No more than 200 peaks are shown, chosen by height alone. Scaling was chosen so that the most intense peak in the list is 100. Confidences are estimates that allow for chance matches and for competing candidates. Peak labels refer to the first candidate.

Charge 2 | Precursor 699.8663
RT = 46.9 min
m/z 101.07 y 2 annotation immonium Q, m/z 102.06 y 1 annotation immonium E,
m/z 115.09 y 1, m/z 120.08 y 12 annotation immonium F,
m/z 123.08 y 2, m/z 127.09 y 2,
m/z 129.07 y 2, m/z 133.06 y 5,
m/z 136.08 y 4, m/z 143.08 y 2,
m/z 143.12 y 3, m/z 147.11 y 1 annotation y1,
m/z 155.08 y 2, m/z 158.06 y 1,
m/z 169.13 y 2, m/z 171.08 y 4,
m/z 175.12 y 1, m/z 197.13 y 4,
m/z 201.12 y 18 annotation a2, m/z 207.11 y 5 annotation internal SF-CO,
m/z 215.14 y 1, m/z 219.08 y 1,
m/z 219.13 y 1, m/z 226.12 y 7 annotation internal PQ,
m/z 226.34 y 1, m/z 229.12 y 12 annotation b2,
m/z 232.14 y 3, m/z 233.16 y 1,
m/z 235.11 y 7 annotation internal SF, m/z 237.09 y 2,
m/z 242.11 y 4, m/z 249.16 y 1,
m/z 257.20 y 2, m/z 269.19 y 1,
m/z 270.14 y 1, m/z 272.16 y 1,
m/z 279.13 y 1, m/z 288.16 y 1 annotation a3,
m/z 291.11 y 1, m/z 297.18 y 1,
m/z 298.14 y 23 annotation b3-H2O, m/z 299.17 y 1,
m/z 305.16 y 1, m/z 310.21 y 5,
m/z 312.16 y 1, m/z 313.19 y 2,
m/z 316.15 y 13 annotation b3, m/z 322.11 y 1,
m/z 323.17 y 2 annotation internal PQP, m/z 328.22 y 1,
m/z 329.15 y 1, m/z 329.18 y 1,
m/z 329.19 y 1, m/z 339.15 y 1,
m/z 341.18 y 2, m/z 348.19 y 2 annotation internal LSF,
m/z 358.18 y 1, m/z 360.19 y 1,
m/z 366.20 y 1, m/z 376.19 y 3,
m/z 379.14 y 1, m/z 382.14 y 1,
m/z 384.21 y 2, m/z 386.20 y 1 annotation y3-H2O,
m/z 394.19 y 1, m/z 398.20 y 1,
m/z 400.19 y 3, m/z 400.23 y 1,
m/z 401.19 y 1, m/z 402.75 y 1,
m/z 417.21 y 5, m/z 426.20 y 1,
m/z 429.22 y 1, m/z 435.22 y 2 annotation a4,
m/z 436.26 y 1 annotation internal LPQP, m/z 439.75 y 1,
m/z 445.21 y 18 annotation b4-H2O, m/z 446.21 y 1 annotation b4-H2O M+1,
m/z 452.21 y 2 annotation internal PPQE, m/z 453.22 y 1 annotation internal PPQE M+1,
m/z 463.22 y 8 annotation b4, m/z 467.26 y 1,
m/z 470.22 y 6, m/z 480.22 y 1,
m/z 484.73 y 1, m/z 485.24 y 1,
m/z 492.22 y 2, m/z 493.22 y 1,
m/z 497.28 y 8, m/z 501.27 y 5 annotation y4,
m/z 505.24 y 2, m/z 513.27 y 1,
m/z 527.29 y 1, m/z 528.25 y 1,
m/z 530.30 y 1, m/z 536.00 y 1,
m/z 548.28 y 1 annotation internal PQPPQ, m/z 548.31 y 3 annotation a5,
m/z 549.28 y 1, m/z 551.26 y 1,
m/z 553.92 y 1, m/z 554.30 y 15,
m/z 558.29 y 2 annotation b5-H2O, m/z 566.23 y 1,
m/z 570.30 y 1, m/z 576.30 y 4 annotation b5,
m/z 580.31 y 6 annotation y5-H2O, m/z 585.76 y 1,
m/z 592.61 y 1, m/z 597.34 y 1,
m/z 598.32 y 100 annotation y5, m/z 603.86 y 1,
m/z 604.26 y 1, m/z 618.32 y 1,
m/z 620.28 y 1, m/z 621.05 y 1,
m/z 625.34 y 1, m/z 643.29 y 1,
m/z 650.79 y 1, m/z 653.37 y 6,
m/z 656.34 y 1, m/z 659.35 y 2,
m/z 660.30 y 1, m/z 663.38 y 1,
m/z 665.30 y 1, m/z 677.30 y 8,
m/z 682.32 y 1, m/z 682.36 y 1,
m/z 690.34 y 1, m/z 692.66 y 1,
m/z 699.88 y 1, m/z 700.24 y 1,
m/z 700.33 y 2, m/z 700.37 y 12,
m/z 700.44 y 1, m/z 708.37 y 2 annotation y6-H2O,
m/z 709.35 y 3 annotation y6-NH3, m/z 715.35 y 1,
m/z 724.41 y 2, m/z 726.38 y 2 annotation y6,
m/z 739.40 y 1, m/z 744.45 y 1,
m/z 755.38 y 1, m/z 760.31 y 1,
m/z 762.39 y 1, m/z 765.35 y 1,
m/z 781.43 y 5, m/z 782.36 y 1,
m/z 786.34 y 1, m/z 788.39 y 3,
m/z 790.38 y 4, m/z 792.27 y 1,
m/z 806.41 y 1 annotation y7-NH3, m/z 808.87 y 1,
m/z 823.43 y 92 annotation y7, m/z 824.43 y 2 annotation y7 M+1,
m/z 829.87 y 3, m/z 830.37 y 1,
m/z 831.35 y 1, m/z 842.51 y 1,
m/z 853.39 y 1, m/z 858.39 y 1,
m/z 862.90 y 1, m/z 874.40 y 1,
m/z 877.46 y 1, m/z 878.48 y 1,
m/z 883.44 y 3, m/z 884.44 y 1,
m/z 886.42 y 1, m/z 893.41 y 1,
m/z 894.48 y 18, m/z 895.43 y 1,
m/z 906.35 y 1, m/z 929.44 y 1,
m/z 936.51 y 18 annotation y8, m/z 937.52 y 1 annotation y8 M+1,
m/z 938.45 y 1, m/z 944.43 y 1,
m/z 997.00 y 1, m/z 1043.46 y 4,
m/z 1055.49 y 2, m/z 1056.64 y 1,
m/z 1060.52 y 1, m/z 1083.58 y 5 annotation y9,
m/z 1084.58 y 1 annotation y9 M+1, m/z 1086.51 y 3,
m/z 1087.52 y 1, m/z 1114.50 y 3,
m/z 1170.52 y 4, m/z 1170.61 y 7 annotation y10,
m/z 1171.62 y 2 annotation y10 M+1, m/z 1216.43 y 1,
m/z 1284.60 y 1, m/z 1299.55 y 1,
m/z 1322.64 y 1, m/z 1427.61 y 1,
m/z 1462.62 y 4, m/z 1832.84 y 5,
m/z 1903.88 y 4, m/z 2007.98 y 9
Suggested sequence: DLSFLPQPPQEK (prob. 99%)
PTMs: none
Formula: C64H99N15O20
Error: -0.7 ppm
Explained intensity: 58%
From protein: Collagen type I alpha 1 chain (COL1A1, A0A8C6G482)
Protein positions: 1196-1207
Peptide ends: one end was not made by the enzyme

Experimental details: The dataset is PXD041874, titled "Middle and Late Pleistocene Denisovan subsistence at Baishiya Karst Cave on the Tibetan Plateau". Recorded for this sample: material: bone; setting: modern reference specimen. Peptides were generated by digestion with trypsin. The measurements were made on Orbitrap Exploris 480.